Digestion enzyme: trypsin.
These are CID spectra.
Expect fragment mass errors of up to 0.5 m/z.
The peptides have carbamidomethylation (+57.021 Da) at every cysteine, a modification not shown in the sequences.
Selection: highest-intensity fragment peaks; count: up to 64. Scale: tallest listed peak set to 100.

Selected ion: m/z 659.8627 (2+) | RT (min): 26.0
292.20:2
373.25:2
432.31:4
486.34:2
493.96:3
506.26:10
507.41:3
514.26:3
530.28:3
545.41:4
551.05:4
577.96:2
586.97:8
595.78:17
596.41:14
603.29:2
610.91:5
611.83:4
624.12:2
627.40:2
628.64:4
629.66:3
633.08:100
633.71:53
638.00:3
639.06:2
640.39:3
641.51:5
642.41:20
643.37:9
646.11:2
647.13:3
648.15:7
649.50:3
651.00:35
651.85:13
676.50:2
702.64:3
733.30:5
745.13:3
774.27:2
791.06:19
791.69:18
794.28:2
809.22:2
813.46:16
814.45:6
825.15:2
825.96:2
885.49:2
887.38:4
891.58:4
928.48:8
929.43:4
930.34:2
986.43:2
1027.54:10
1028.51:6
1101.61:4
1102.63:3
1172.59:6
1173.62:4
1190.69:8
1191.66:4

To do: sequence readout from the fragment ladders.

With a charge of 2+, the precursor at m/z 659.8627 amounts to 1317.711 Da as a neutral molecule.

Start at 19.018 (water plus a proton) and follow the y series from the C-terminus:
y? 432.31: +413.29 = a stretch of undetermined residues
y? 545.41: +113.10 = L/I
y? 676.50: +131.09 = M
y? 813.46: +136.96 = H
y? 928.48: +115.02 = D
y? 1027.54: +99.06 = V
y? 1190.69: +163.15 = Y
Remainder from the last y ion to MH+: 128.03 = K/Q

b ions, from the N-terminus, starting at a proton (1.007):
b2 292.20: +291.19 = a mass that would fit C(+57.02) + M, or K/Q + Y
b4 506.26: +214.06 = a mass that would fit D + V, or L/I + T
b6 774.27: +268.01 = a mass that would fit H + M
b7 887.38: +113.11 = L/I
b9 1101.61: +214.23 = a mass that would fit D + V, or L/I + T
Mass difference, last b ion to MH+ minus H2O: 199.10 = a mass that would fit A + K/Q

Together the steps give (K/Q)YVDHML(214.23 Da)(199.10 Da), with each open stretch written as its mass. Any L could be I.

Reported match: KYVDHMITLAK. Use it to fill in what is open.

Gap 214.23 -> TL (214.132)
Gap 199.10 -> AK (199.132)
Peptide mass: 1317.711 Da (calculated).

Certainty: 0.99
Peak annotations: 432.31 [y4]; 545.41 [y5]; 676.50 [y6]; 813.46 [y7]; 928.48 [y8]; 1027.54 [y9]; 514.26 [y9++]; 1190.69 [y10]; 595.78 [y10++]; 292.20 [b2]; 506.26 [b4]; 774.27 [b6]; 887.38 [b7]; 1101.61 [b9]; 373.25 [b3-H2O]; 651.00 [prec-H2O++]; 507.41 [b4 isotope]; 814.45 [y7 isotope]; 929.43 [y8 isotope]; 1028.51 [y9 isotope]; 1102.63 [b9 isotope]; 1191.66 [y10 isotope]